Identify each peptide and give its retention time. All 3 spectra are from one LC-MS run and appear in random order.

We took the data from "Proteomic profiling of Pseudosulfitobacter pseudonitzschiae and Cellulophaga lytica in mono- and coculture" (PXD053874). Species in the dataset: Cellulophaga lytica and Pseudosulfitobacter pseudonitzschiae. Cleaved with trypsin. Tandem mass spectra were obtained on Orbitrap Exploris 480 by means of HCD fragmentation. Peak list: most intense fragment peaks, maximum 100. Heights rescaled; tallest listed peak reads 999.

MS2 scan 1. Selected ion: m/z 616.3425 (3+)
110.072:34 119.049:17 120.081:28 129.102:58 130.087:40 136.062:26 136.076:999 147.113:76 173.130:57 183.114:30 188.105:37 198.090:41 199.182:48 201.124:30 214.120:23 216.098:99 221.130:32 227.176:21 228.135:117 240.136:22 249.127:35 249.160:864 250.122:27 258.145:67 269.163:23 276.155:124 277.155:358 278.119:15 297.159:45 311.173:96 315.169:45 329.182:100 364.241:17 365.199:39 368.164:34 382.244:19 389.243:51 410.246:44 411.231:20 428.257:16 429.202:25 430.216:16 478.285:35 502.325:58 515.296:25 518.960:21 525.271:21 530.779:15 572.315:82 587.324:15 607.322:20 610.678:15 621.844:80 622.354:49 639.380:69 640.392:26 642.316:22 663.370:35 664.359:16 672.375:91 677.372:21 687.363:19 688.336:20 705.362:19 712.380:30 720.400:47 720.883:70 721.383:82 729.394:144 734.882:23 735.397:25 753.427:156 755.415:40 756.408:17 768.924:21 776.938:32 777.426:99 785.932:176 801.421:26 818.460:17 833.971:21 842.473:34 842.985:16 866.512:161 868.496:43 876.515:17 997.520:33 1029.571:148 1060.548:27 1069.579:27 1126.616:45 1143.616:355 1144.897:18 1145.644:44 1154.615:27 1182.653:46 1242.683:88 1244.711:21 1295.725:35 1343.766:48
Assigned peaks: 147.113: y_1 +K, 276.155: y_2 +E, 389.243: y_3 +I, 502.325: y_4 +L, 639.380: y_5 +H, 753.427: y_6 +N, 866.512: y_7 +I, 1029.571: y_8 +Y, 515.296: y_8^2, 1143.616: y_9 +N, 572.315: y_9^2, 1242.683: y_10 +V, 621.844: y_10^2, 672.375: y_11^2 +T, 729.394: y_12^2 +N, 785.932: y_13^2 +L, 842.473: y_14^2 +L, 277.155: b_2 +YL, 129.102: y_1-H2O, 130.087: y_1-NH3, 258.145: y_2-H2O, 622.354: y_5-NH3, 663.370: y_11-H2O^2, 776.938: y_13-H2O^2, 833.971: y_14-NH3^2, 587.324: b_5-H2O, 687.363: b_6-NH3, 801.421: b_7-NH3, 720.883: b_12-H2O^2, 721.383: b_12-NH3^2, 777.426: b_13-H2O^2, 249.160: a_2, 173.130: int TV-CO, 183.114: int TV-H2O, 188.105: int NT-CO, 199.182: int LL-CO, 201.124: int TV, 214.120: int VN, 216.098: int NT, 227.176: int LL, 228.135: int LN, 311.173: int LNT-H2O, 315.169: int NTV, 329.182: int LNT, 110.072: immonium H, 136.076: immonium Y
First choice: YLLNTVNYINHLIEK 99%
RT (min): 40.6

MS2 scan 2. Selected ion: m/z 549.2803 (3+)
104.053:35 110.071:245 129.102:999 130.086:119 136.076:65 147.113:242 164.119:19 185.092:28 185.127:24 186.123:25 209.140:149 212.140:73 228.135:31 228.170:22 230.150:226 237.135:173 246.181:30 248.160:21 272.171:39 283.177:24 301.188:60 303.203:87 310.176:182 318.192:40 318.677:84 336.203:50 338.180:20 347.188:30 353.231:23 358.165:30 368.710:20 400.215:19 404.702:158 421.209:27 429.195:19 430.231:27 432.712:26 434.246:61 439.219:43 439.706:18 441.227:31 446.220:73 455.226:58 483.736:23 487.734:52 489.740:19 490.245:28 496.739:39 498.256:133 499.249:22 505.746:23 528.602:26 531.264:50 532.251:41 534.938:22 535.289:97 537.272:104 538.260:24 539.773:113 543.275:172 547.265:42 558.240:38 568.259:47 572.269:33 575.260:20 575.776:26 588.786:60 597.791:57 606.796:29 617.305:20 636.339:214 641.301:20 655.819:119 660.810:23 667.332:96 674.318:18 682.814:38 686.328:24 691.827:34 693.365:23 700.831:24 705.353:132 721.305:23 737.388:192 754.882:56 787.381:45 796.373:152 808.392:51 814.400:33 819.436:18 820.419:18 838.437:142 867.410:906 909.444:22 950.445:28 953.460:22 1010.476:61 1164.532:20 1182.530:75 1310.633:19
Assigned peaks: 147.113: y_1 +K, 246.181: y_2 +V, 303.203: y_3 +G, 434.246: y_4 +M, 535.289: y_5 +T, 737.388: y_7 +TT, 838.437: y_8 +T, 953.460: y_9 +D, 1182.530: y_12 +GDG, 1310.633: y_13 +K, 655.819: y_13^2, 705.353: y_14^2 +V, 754.882: y_15^2 +V, 237.135: b_2 +HV, 336.203: b_3 +V, 636.339: b_6 +KGD, 318.677: b_6^2, 693.365: b_7 +G, 347.188: b_7^2, 808.392: b_8 +D, 404.702: b_8^2, 909.444: b_9 +T, 455.226: b_9^2, 1010.476: b_10 +T, 505.746: b_10^2, 606.796: b_12^2 +TT, 700.831: b_14^2 +MG, 129.102: y_1-H2O, 130.086: y_1-NH3, 228.170: y_2-H2O, 820.419: y_8-H2O, 1164.532: y_12-H2O, 318.192: b_3-H2O, 338.180: b_7-H2O^2, 446.220: b_9-H2O^2, 496.739: b_10-H2O^2, 547.265: b_11-H2O^2, 597.791: b_12-H2O^2, 691.827: b_14-H2O^2, 209.140: a_2, 543.275: precursor-H2O^3, 186.123: int KG, 104.053: immonium M, 110.071: immonium H
First choice: HVVKGDGDTTTTMGVK 99%
Likely co-fragmented peptide: TKAEVEEYK [z=2] - 230.150: b_2, 301.188: b_3, 310.176: y_2, 430.231: b_4, 439.219: y_3, 568.259: y_4, 667.332: y_5, 787.381: b_7, 796.373: y_6, 867.410: y_7, 950.445: b_8
RT (min): 8.8

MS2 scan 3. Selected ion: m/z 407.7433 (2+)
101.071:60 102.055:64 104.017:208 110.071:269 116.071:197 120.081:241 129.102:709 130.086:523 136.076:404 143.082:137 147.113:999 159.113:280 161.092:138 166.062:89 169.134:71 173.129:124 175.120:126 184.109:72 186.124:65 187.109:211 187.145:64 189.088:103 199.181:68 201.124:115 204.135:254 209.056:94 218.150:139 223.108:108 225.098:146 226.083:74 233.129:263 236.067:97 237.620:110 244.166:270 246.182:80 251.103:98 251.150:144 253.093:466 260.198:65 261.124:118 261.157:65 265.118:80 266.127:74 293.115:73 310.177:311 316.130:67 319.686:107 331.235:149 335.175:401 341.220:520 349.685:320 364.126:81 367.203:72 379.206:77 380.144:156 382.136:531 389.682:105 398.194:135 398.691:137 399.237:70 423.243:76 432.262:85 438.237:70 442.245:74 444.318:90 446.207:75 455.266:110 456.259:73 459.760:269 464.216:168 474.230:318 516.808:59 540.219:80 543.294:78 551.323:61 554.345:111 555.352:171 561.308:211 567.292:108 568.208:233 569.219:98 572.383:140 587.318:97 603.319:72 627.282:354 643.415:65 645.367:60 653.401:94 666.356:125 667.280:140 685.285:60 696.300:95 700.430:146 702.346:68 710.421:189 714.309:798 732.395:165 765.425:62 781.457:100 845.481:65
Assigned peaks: 147.113: y_1 +K, 218.150: y_2 +A, 331.235: y_3 +L, 444.318: y_4 +I, 572.383: y_5 +Q, 643.415: y_6 +A, 700.430: y_7 +G, 129.102: y_1-H2O, 130.086: y_1-NH3, 201.124: y_2-NH3, 555.352: y_5-NH3, 225.098: b_3-H2O, 226.083: b_3-NH3, 101.071: immonium Q
First choice: NGAQILAK 99%
Likely co-fragmented peptide: STIHQVVNPPK [z=3] - 189.088: b_2, 244.166: y_2, 341.220: y_3, 567.292: b_5, 653.401: y_6, 666.356: b_6, 765.425: b_7, 781.457: y_7
RT (min): 12.4